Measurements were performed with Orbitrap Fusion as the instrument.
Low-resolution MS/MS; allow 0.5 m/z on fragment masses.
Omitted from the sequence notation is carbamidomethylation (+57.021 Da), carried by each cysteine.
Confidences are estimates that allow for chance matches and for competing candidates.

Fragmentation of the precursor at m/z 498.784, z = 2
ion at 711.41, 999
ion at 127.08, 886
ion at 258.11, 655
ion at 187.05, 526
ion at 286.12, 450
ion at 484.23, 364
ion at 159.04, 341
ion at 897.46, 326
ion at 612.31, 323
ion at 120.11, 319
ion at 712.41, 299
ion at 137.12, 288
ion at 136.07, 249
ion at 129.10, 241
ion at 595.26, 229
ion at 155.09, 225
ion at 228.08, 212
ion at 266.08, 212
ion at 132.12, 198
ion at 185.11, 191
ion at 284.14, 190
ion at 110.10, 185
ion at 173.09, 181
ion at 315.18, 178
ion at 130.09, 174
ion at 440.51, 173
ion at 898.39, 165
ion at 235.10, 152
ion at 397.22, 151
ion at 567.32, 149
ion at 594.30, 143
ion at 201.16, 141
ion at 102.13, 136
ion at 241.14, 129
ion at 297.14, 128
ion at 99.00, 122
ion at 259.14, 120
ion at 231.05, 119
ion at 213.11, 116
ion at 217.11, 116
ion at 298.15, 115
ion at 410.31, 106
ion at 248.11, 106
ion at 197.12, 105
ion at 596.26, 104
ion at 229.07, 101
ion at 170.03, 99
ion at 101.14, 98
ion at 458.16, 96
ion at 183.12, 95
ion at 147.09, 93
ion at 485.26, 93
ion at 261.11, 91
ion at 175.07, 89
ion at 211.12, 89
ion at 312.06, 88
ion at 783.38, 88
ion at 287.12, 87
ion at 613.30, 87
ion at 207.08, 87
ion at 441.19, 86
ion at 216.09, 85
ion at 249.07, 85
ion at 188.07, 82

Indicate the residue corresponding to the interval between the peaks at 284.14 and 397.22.
They sit 113.08 apart, and that matches leucine or isoleucine (L/I) (residue mass 113.08).

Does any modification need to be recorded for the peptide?
Modified: yes (a heavy SILAC label on K8).

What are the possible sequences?
VWVQSLEK(+8.01)
ID confidence: 99%
Runners-up: nothing close

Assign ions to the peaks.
[(711.41, "y6"), (258.11, "a2"), (286.12, "b2"), (484.23, "y4"), (159.04, "immonium W"), (897.46, "y7"), (612.31, "y5"), (712.41, "y6 iso1"), (137.12, "y1-H2O"), (595.26, "y5-NH3"), (155.09, "y1"), (266.08, "y2-H2O"), (284.14, "y2"), (898.39, "y7 iso1"), (397.22, "y3"), (594.30, "y5-H2O"), (596.26, "y5-NH3 iso1"), (485.26, "y4 iso1"), (613.30, "y5 iso1")]

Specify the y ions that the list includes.
y1, y2, y3, y4, y5, y6 and y7.